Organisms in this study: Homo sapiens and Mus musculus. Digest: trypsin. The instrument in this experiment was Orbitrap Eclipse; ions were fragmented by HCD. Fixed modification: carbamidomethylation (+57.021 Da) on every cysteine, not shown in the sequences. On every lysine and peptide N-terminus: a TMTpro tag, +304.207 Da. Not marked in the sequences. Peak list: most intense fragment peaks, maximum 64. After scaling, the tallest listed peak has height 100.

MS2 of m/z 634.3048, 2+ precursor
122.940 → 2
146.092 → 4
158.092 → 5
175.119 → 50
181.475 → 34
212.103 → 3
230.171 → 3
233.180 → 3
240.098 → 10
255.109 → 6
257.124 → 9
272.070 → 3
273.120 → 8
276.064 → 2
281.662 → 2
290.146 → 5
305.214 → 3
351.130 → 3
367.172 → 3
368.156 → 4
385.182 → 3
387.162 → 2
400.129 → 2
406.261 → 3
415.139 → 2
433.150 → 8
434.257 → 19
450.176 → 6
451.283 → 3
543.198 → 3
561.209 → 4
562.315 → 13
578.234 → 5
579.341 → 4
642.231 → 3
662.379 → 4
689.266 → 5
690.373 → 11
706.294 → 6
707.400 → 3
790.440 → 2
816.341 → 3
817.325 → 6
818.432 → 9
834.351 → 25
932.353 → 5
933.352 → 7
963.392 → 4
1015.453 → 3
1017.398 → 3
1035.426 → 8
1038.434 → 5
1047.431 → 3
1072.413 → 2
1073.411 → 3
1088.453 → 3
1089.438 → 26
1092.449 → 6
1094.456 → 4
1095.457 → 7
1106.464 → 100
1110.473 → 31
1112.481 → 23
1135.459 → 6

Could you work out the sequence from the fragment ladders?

The precursor m/z of 634.3048 at charge 2+ translates to a neutral mass of 1266.595 Da.

y ladder as read from the C-terminus, with water plus a proton (19.018) as the base:
y1 175.119: +156.101 = R
y2 290.146: +115.027 = D
y3 450.176: +160.030 = C(+57.02)
y4 578.234: +128.058 = Q
y5 706.294: +128.060 = Q
y6 834.351: +128.057 = Q
Spacing between the final y ion and MH+: 433.25 = E with the terminal +304.21

b series, read from the N-terminus, beginning at a proton (1.007):
b1 434.257: +433.250 = E with the terminal +304.21
b2 562.315: +128.058 = Q
b3 690.373: +128.058 = Q
b4 818.432: +128.059 = Q
Step from the last b ion to MH+ less water: 431.16 = residues not identified by this step

Record: peptide EQQQCDR, matched; mass 1266.595 Da, calculated.

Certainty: firm
Ions assigned:
- 158.09: y1-NH3
- 175.12: y1
- 273.12: y2-NH3
- 290.15: y2
- 305.21: cleaved tag
- 385.18: internal QQQ
- 406.26: a1
- 433.15: y3-NH3
- 434.26: b1
- 450.18: y3
- 561.21: y4-NH3
- 562.32: b2
- 578.23: y4
- 662.38: a3
- 689.27: y5-NH3
- 690.37: b3
- 706.29: y5
- 790.44: a4
- 816.34: y6-H2O
- 817.33: y6-NH3
- 818.43: b4
- 834.35: y6